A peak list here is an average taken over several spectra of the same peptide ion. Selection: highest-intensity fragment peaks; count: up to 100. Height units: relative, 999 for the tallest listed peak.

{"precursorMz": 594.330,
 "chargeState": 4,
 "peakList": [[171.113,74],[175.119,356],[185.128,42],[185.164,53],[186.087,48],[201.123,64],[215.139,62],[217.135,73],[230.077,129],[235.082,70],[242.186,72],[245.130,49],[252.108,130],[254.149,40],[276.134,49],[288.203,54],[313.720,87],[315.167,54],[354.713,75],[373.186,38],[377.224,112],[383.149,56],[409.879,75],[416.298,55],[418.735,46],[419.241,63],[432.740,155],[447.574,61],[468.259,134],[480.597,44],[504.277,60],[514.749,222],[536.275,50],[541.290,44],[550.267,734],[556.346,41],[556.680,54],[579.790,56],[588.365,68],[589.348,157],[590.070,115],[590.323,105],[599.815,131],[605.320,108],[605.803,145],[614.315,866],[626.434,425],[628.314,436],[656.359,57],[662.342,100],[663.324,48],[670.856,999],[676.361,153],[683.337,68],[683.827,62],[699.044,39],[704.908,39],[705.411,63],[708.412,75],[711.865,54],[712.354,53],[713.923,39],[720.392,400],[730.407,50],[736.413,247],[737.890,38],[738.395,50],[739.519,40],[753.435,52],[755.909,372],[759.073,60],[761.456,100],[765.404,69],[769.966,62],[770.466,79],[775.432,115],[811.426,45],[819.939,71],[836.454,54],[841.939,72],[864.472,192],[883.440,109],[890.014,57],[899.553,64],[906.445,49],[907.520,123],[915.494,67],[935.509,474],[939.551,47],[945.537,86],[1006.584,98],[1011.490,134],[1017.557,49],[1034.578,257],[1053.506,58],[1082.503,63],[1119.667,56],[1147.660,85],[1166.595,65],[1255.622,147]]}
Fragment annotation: 175.119 y1, 235.082 b2-H2O, 313.720 y5²⁺, 416.298 y3, 590.070 precursor-NH3⁴⁺, 590.323 precursor-NH3⁴⁺ M+1, 626.434 y5, 705.411 y11²⁺, 738.395 b13²⁺, 739.519 y6, 890.014 y15²⁺, 899.553 y7, 939.551 y16²⁺
Candidate: N[Deamidated]HMLVGGVRPHLYC[Carbamidomethyl]LPILKR - 90%
Mods: deamidation on N1 and carbamidomethylation on C14; Formula: C107H176N32O25S2; Calculated mass: 2373.2926 Da; Matched intensity: 12%; Cleavages seen: 8 of 19; Protein: Dihydroorotase (pyrC, P05020); Residues: 209-228

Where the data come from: In terms of species, the sample is from Escherichia coli. Which fragmentation method? HCD.